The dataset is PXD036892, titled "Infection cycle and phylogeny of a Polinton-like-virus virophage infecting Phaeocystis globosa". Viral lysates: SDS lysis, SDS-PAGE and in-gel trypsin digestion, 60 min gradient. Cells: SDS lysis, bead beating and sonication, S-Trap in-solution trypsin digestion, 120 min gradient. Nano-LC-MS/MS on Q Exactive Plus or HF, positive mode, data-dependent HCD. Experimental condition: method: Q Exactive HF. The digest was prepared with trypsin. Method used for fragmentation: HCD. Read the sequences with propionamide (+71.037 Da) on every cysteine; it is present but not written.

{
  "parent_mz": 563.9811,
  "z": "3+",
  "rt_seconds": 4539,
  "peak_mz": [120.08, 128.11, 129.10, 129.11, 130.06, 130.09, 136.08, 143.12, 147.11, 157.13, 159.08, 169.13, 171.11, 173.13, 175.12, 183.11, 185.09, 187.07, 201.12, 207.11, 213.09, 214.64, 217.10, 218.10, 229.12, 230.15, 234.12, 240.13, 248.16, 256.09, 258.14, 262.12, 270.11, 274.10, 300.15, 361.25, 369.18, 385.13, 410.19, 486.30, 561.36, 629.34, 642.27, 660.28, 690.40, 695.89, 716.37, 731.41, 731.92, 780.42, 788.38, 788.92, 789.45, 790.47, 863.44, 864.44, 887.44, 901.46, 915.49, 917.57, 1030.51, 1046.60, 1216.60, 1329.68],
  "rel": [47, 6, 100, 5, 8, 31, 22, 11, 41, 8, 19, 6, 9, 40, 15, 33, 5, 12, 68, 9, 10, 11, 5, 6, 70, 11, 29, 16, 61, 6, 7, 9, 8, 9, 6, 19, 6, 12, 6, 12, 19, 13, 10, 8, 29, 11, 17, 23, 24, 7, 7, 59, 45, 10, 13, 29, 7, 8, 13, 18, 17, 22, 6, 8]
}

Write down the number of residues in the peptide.
15 residues long.

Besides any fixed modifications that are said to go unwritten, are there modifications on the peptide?
Negative.

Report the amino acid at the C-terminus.
K, that is, lysine.

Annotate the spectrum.
147.11 y1 +K | 248.16 y2 +T | 361.25 y3 +L | 561.36 y5 +SL | 690.40 y6 +E | 917.57 y8 +KV | 1046.60 y9 +E | 695.89 y12++ +SEK | 731.41 y13++ +A | 788.92 y14++ +D | 229.12 b2 +ID | 300.15 b3 +A | 901.46 b8 | 1216.60 b11 +VES | 1329.68 b12 +L | 129.10 y1-H2O | 130.09 y1-NH3 | 230.15 y2-H2O | 780.42 y14-NH3++ | 369.18 b4-H2O | 201.12 a2 | 159.08 int(AS) | 187.07 int(DA) | 240.13 int(EK-H2O) | 256.09 int(DAS-H2O) | 258.14 int(EK) | 274.10 int(DAS)

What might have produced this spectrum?
IDASEKEKVESLLTK
Posterior probability: 0.99
Competing matches: none

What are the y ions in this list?
y1, y2, y3, y5, y6, y8, y9, y12, y13 and y14.

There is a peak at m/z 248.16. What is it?
The peak at m/z 248.16 is assigned to y2, which represents the last 2 residues (TK), charge 1+.

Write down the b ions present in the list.
b2, b3, b8, b11 and b12.

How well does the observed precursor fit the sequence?
We calculate m/z 563.9805, so the error is +1.1 ppm.